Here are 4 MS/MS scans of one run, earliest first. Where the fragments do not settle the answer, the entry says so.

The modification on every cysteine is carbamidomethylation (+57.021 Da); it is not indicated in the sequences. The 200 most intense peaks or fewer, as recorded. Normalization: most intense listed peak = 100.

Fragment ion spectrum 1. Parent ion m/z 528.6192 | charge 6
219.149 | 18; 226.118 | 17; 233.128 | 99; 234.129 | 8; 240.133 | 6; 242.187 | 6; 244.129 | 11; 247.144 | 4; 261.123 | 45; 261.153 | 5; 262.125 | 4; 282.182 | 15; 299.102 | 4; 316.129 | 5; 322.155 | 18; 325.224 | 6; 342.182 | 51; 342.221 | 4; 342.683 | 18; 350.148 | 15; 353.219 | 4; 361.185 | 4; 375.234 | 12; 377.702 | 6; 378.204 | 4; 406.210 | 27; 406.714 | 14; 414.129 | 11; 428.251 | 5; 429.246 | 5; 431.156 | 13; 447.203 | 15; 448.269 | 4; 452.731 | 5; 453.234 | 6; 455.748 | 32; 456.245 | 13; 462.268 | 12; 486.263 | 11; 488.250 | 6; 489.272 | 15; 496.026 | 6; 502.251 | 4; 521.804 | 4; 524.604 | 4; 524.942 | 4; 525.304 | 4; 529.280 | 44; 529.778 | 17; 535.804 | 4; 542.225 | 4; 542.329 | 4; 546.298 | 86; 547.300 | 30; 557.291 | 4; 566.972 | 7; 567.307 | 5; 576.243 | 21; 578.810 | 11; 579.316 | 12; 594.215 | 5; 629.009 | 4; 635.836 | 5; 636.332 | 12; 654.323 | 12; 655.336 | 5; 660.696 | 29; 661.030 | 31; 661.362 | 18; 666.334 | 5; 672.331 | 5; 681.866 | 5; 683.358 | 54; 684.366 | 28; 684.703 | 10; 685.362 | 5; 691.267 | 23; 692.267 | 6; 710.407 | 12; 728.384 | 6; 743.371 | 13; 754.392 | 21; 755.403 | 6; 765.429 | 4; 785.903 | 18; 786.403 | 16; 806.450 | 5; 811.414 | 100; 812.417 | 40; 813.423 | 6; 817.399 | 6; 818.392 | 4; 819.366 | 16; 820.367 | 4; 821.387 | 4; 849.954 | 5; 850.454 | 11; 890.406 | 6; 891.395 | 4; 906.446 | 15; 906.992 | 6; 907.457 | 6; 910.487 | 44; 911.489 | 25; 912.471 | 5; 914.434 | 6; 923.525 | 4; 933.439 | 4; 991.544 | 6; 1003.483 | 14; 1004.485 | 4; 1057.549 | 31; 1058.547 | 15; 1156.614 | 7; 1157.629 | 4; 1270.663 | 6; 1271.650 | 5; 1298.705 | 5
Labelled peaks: no ion series assigned
Candidates, best first: none found

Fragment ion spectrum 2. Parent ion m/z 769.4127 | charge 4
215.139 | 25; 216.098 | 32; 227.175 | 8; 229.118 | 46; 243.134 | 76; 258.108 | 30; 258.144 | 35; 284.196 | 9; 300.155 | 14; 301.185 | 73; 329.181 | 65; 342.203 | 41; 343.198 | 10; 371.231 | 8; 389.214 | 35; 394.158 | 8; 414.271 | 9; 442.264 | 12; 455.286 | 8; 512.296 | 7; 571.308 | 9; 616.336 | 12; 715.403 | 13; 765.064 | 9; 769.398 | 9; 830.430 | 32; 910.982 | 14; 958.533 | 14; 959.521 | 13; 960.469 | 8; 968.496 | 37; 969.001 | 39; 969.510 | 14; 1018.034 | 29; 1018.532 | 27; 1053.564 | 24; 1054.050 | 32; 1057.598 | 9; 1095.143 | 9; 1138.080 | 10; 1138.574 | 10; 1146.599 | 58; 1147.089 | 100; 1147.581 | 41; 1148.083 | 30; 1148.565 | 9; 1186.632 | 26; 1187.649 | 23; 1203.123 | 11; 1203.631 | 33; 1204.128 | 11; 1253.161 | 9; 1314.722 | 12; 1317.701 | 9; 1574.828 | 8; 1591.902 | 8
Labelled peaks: no ion series assigned
Candidates, best first: unidentified

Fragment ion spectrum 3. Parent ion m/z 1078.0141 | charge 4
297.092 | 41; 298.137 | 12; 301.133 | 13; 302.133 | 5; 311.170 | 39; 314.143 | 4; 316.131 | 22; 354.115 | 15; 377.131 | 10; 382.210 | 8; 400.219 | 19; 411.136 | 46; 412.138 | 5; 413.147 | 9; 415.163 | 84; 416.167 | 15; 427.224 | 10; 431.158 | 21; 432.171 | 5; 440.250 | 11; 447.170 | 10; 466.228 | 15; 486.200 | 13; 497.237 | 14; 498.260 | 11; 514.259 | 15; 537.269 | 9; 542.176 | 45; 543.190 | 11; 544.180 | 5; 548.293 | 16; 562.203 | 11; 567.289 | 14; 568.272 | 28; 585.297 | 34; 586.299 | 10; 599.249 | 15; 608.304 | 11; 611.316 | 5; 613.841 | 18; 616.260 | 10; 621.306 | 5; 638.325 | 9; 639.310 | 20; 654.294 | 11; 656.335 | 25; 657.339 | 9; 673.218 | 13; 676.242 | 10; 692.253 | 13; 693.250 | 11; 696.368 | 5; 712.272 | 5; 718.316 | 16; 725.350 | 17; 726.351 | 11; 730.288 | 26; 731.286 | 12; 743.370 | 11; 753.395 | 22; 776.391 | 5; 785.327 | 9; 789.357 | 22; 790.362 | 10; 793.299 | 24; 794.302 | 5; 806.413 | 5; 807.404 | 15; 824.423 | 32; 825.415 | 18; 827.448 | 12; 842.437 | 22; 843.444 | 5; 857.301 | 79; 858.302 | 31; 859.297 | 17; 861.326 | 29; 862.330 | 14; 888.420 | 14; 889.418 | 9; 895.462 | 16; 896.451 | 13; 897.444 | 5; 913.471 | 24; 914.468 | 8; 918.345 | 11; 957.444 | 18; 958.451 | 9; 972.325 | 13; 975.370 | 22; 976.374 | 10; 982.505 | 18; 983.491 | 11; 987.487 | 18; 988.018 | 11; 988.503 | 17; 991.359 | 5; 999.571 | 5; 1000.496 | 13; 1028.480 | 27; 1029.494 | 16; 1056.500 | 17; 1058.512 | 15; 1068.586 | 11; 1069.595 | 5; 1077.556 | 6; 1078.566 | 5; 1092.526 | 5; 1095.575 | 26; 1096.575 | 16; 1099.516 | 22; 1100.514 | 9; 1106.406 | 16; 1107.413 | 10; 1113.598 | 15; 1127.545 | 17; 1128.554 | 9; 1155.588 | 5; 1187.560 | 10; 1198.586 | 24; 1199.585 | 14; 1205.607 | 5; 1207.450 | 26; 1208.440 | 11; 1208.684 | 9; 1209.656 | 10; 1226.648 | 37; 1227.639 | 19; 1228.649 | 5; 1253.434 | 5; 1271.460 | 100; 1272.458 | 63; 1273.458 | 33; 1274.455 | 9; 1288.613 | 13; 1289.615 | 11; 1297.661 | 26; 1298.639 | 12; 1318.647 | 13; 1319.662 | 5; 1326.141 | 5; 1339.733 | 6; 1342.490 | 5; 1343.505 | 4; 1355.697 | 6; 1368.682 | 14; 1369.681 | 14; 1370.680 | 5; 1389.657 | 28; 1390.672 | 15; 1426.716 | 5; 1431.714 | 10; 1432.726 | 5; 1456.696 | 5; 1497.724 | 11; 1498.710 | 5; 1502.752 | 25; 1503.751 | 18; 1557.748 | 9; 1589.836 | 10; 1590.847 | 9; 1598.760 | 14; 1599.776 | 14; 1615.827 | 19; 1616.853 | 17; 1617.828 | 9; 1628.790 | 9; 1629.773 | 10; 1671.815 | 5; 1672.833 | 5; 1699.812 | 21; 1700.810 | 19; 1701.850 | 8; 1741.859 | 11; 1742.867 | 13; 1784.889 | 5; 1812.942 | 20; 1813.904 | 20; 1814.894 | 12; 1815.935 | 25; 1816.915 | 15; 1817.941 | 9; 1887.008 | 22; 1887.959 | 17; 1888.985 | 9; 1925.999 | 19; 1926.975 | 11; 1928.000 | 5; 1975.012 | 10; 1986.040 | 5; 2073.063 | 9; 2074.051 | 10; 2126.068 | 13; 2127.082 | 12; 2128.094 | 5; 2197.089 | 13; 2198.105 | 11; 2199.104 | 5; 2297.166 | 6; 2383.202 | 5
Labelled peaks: no ion series assigned
Candidates, best first: unidentified

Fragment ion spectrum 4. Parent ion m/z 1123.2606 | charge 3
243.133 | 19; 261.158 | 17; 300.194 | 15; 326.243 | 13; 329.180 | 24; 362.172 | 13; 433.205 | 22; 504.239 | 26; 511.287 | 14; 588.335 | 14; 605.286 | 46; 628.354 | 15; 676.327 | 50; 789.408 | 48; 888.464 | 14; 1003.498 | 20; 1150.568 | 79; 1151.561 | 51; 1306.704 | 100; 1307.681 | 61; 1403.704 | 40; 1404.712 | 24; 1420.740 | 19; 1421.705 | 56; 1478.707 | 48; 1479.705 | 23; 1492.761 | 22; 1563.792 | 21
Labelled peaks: no ion series assigned
Candidates, best first: no peptide assigned

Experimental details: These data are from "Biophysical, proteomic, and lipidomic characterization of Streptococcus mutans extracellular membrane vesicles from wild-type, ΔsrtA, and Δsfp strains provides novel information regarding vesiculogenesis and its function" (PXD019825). Derived from Streptococcus mutans serotype C. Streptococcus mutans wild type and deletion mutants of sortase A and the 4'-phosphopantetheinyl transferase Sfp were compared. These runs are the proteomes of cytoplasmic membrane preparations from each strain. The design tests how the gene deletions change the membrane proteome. The sample: material: cytoplasmic membrane; medium: Terleckyj defined medium; genotype: sfp deletion. Peptides were produced with trypsin as the protease. The data come from Q Exactive HF.